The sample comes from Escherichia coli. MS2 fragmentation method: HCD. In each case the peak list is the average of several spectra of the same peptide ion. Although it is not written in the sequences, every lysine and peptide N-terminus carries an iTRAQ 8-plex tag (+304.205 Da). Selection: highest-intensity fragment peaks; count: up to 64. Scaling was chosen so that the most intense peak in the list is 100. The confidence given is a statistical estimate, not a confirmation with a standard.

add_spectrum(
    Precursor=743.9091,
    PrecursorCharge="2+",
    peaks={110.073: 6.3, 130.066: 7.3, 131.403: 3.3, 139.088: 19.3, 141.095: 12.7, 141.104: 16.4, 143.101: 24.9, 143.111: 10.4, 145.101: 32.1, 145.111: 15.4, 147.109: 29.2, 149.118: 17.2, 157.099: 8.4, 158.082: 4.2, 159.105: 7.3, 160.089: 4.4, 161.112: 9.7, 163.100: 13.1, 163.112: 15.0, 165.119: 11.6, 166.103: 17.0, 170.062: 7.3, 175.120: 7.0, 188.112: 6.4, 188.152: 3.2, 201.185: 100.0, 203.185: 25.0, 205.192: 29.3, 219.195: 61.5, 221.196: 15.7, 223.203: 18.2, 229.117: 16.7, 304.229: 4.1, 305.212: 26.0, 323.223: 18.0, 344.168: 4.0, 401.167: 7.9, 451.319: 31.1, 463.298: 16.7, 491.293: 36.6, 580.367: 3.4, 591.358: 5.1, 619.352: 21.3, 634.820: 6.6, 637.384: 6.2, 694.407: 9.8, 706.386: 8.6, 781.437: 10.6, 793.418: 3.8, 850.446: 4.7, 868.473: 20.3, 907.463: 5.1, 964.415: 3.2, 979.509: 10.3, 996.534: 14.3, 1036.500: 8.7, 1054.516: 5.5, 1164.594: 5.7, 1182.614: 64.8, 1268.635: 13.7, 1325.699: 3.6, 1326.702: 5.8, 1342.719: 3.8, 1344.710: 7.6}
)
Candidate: WQSSGGEK
Assignment confidence: high, 99%
Modified residues: only the fixed ones; Molecular formula: C51[13C]14H103N17[15N]2O20; Monoisotopic mass: 1485.8037 Da; Intensity explained: 25%; Backbone bonds with an ion: 7 of 7; Protein match: Biosynthetic arginine decarboxylase (speA, P21170); Position in protein: 233-240; Organism: Escherichia coli
Interpreted peaks: 451.32 (y1), 580.37 (y2), 637.38 (y3), 694.41 (y4), 781.44 (y5), 868.47 (y6), 996.53 (y7), 491.29 (b1), 619.35 (b2), 706.39 (b3), 793.42 (b4), 850.45 (b5), 907.46 (b6), 1036.50 (b7), 979.51 (y7-NH3), 463.30 (a1), 591.36 (a2), 305.21 (whole tag)